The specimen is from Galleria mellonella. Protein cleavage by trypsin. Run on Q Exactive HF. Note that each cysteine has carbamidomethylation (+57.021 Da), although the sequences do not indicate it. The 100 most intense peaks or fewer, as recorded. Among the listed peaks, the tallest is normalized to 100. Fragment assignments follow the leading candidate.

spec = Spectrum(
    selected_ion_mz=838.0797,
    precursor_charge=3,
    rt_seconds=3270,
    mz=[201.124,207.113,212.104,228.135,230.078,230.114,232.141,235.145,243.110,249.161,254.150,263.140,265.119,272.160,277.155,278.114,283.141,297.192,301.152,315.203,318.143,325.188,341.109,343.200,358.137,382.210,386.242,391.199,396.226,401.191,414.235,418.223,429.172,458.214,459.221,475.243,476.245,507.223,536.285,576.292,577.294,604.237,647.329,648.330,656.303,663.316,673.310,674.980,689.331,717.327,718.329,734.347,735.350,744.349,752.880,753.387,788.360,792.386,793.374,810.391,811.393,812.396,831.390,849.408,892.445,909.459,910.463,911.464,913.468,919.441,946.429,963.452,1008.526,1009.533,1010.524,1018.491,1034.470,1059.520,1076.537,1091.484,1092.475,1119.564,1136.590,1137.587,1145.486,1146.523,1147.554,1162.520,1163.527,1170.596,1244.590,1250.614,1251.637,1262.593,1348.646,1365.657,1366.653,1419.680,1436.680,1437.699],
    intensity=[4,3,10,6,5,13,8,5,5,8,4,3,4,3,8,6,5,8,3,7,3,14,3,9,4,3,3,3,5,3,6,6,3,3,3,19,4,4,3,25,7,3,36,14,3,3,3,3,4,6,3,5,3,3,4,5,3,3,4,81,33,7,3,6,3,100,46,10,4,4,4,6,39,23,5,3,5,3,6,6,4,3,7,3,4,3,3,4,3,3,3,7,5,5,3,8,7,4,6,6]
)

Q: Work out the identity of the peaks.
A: 232.141 y2 +GR, 418.223 y3 +W, 475.243 y4 +G, 576.292 y5 +T, 647.329 y6 +A, 810.391 y7 +Y, 909.459 y8 +V, 1008.526 y9 +V, 1136.590 y10 +Q, 1250.614 y11 +N, 1365.657 y12 +D, 1436.680 y13 +A, 230.114 b3 +AAS, 343.200 b4 +I, 414.235 b5 +A, 849.408 b9, 963.452 b10 +N, 1076.537 b11 +L, 1262.593 b13 +AD, 401.191 y3-NH3, 458.214 y4-NH3, 792.386 y7-H2O, 793.374 y7-NH3, 892.445 y8-NH3, 1119.564 y10-NH3, 1348.646 y12-NH3, 1419.680 y13-NH3, 212.104 b3-H2O, 325.188 b4-H2O, 396.226 b5-H2O, 831.390 b9-H2O, 946.429 b10-NH3, 1059.520 b11-NH3, 1244.590 b13-H2O, 315.203 a4, 386.242 a5, 201.124 SI internal, 228.135 NL internal, 230.078 DN internal, 235.145 VY-CO internal, 243.110 NQ internal, 254.150 ASI-H2O internal, 263.140 VY internal, 272.160 ASI internal, 278.114 NY internal, 358.137 DNQ internal, 391.199 YNL internal, 429.172 ADNQ internal, 476.245 y4+i, 577.294 y5+i, 648.330 y6+i, 811.393 y7+i, 812.396 y7+2i, 910.463 y8+i, 911.464 y8+2i, 1009.533 y9+i, 1137.587 y10+i, 1366.653 y12+i

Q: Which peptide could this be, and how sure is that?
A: {"AASIAGTNYNLADNQVVYATGWGR": "confident"}

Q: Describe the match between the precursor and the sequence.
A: theoretical_mz=838.0787; error=+1.2 ppm.

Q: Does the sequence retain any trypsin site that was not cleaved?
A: None.

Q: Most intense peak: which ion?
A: Peak m/z 909.459 -> y8: the last 8 residues (VYATGWGR), charge 1+.